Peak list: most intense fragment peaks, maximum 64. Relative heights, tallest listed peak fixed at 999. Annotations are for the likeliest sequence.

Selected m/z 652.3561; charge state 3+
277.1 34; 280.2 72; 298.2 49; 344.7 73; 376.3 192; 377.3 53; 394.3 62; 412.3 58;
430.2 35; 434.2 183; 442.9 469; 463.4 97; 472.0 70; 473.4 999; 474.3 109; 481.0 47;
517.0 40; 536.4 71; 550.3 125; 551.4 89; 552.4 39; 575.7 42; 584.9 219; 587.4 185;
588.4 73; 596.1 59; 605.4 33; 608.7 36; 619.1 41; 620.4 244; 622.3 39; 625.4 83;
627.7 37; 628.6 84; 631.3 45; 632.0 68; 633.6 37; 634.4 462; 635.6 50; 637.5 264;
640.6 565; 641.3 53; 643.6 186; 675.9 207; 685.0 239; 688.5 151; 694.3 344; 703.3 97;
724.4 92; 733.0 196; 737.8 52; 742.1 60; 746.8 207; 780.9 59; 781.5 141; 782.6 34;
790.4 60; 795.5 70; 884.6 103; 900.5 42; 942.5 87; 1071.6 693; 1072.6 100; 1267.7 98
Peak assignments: 473.4: y2; 1071.6: b7; 442.9: y6++; 634.4: b9++; 685.0: b10++; 584.9: b8++; 675.9: b10-H2O++; 376.3: y1; 587.4: y3; 688.5: y4; 781.5: b12-H2O++; 474.3: y2 isotope; 884.6: y6; 1072.6: b7 isotope; 1267.7: b9; 942.5: b6; 625.4: b9-H2O++; 344.7: y4++; 588.4: y3 isotope; 536.4: b7++; 472.0: b6++; 795.5: b5; 394.3: y5++; 742.1: b11++; 790.4: b12++; 377.3: y1 isotope
First choice: [TMT6plex]-VYTSDFEPVTNPK[TMT6plex] (prob. 0.99)
Modified residues: a TMT 6/10/11-plex tag on the N-terminus and a TMT 6/10/11-plex tag on K13
Chemical formula: C84[13C]8H141N17[15N]2O27
Calculated mass: 1954.0453 Da
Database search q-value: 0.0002
Protein match: Serine/threonine-protein kinase NLK (NLK, Q9UBE8)
Position in protein: 450-462
Stretches of unproven order: V1-D5

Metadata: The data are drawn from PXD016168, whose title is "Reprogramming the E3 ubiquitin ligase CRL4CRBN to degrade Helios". Sample organism: Homo sapiens. Sample details: run type: fraction series; strain: Jurkat; material: cells; health: T-cell acute lymphoblastic leukemia cell line; time: 4 hours; tmt channels: vehicle (DMSO) x3, ALV1 1 µM, ALV2 1 µM; fraction: 20. The digesting enzyme was trypsin. Setup: Orbitrap Fusion Lumos, CID. Fragments were measured at unit resolution, so match them within 0.5 m/z.